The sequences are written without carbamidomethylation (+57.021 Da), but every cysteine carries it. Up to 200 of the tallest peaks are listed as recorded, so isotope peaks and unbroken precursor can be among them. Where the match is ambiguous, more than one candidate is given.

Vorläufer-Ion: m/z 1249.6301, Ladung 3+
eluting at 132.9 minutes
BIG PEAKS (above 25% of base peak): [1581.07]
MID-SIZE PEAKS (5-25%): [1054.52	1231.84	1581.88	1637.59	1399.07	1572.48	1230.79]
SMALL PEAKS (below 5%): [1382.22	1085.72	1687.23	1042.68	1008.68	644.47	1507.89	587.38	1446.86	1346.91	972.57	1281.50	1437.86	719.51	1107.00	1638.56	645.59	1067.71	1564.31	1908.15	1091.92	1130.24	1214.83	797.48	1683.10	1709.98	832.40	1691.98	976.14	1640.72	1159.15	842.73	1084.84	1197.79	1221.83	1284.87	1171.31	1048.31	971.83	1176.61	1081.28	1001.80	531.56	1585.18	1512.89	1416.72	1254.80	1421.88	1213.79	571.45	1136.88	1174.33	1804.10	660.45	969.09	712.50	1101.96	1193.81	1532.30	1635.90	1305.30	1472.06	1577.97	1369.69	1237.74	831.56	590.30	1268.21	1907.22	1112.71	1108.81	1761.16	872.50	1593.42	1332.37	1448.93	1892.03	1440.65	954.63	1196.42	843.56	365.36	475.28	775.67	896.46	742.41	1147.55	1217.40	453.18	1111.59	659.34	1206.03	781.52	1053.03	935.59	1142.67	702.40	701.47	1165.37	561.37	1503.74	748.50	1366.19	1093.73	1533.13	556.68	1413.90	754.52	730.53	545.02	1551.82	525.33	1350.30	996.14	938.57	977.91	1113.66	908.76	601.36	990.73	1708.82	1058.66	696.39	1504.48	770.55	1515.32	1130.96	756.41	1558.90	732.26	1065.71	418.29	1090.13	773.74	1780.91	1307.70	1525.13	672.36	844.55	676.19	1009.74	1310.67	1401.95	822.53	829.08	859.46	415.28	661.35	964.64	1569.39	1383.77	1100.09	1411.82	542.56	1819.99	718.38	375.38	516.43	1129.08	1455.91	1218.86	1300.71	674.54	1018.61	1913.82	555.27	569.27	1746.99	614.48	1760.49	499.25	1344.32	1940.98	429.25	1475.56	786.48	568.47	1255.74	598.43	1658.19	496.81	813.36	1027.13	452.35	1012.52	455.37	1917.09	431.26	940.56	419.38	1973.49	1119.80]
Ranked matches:
* QVFVIPGNEAMTPIAEVHTEISEPDHQAILDFAK - 90%
Molecular formula: C168H260N42O53S | Cleavages seen: 11 of 33 | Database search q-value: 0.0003 | Observed mass: 3745.868 Da | Order not shown by the fragments: Q1-F3, P6-N8, P13-V17, H18-D25, H26-D31, F32-K34
Peak identities: 587.38: b5 | 976.14: y17²⁺ | 1042.68: y9 | 1054.52: y29³⁺ | 1091.92: y30³⁺ | 1130.24: b21-H2O²⁺ | 1230.79: y22²⁺ | 1281.50: y23²⁺ | 1346.91: y24²⁺ | 1382.22: y25²⁺ | 1437.86: y26-H2O²⁺ | 1446.86: y26²⁺ | 1581.07: y29²⁺ | 1637.59: y30²⁺ | 1687.23: y31²⁺ | 1691.98: b31²⁺

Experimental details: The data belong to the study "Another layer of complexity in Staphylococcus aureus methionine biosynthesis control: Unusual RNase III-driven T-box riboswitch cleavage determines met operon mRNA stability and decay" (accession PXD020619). The sample was obtained from Staphylococcus aureus subsp. aureus str. Newman. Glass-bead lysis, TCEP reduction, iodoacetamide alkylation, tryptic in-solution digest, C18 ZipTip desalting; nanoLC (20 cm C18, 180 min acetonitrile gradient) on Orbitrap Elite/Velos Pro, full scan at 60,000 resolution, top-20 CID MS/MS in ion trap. Proteolysis was carried out with trypsin. Spectra were acquired by CID fragmentation. Low-resolution MS/MS; allow 0.5 m/z on fragment masses.